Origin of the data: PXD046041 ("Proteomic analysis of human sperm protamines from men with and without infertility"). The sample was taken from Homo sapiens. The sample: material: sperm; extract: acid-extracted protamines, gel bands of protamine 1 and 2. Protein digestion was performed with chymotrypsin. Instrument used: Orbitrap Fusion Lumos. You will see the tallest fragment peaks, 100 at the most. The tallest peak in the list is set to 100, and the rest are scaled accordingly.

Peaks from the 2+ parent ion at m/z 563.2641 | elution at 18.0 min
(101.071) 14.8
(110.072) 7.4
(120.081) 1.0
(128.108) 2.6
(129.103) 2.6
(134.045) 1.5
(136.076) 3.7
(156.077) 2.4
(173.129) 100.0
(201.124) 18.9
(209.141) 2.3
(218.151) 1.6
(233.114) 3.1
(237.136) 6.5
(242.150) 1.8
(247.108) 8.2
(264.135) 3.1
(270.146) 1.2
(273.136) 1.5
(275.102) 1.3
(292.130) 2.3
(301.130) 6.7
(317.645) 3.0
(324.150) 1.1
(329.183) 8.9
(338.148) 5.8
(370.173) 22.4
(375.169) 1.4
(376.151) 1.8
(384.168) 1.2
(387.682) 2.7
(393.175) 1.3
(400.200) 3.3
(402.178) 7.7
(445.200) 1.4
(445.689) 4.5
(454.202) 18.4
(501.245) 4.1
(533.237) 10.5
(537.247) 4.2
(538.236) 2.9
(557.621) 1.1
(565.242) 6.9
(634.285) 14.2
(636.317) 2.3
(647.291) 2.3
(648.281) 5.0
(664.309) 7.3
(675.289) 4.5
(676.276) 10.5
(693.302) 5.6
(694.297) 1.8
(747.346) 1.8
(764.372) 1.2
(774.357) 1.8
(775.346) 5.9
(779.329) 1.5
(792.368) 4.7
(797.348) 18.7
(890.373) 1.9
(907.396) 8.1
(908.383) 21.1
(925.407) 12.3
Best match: SIQYTYHVD
ID confidence: high
Modified residues: none | Formula: C51H72N12O17 | Intensity explained: 76% | Bond coverage: 7 of 8 | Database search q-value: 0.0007 | Order not fixed by the main ion series: S1-I2
Identified fragments: y1 at 134.045, y2 at 233.114, y3 at 370.173, y4 at 533.237, y5 at 634.285, y5++ at 317.645, y6 at 797.348, y7 at 925.407, b2 at 201.124, b3 at 329.183, y7-H2O at 907.396, y7-NH3 at 908.383, y7-H2O++ at 454.202, a2 at 173.129, int HV-CO at 209.141, int HV at 237.136, int IQ at 242.150, int QY-CO at 264.135, int YH-CO at 273.136, int QY at 292.130, int YH at 301.130, int QYT-H2O at 375.169, int TYH-H2O at 384.168, int QYT at 393.175, int YHV at 400.200, int TYH at 402.178, int TYHV at 501.245, int YTYH at 565.242, immonium Q at 101.071, immonium H at 110.072, immonium Y at 136.076